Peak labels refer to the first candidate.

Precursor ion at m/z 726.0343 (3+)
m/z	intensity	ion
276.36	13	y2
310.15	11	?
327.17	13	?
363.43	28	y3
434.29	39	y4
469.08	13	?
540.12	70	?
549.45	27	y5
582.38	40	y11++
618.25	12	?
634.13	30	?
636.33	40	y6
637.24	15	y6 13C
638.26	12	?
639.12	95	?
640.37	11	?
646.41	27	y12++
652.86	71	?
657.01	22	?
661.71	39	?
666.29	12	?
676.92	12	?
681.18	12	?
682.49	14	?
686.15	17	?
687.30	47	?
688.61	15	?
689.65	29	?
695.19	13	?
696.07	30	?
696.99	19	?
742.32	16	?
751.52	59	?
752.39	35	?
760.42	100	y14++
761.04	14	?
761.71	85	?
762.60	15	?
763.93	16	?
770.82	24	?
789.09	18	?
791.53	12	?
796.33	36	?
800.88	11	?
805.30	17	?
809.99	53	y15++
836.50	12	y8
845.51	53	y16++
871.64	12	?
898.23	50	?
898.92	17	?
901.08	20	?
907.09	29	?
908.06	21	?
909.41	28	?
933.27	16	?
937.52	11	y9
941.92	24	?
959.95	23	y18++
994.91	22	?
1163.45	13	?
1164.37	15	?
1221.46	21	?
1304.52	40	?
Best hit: (+57.02)-EATQAVLDKPETLSSDASTR (50%); alternatively E(+57.02)ATQAVLDKPETLSSDASTR (15%)

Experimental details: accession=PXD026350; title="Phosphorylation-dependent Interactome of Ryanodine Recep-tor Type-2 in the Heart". In terms of species, the sample is from Mus musculus. Conditions of this sample: material: heart ventricle lysate. The digesting enzyme was trypsin. MS2 spectra: CID, acquired on LTQ Orbitrap Discovery. MS2 resolution: low (0.5 m/z tolerance).